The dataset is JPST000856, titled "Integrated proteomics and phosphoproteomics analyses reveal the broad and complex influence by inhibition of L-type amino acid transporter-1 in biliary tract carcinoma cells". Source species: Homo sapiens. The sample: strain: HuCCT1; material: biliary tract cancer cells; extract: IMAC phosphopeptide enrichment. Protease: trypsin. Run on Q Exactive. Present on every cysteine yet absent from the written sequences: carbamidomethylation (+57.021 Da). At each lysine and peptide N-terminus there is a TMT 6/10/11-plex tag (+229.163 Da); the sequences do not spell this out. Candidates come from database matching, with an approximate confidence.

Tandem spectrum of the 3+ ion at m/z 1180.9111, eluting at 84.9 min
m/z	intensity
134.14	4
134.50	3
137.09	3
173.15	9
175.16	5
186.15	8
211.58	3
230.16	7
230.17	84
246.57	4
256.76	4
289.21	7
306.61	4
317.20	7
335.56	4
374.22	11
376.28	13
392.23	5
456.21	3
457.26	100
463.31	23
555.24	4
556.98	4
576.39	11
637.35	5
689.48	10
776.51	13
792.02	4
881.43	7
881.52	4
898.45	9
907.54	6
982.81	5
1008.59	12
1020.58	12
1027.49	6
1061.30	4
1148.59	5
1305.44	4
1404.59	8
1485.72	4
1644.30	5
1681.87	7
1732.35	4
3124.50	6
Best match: SGT(ph)PTQDEMMDKPTSSSVDTMSLLSK (confidence 99%)
Mods: phosphorylation on T3; Monoisotopic mass: 3539.7055 Da; Mass error: +1.7 ppm; Cleavages seen: 11 of 25; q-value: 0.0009; Order not shown by the fragments: P4-K12, P13-D19
Annotation: 376.28 [y1]; 463.31 [y2]; 576.39 [y3]; 689.48 [y4]; 776.51 [y5]; 907.54 [y6]; 1008.59 [y7]; 1681.87 [y14]; 317.20 [b1]; 374.22 [b2]; 555.24 [b3]; 457.26 [b3-98]; 898.45 [b7-98]; 1027.49 [b8-98]; 1404.59 [b11-98]; 881.43 [b12-98(2+)]; 289.21 [a1]; 230.17 [intact tag]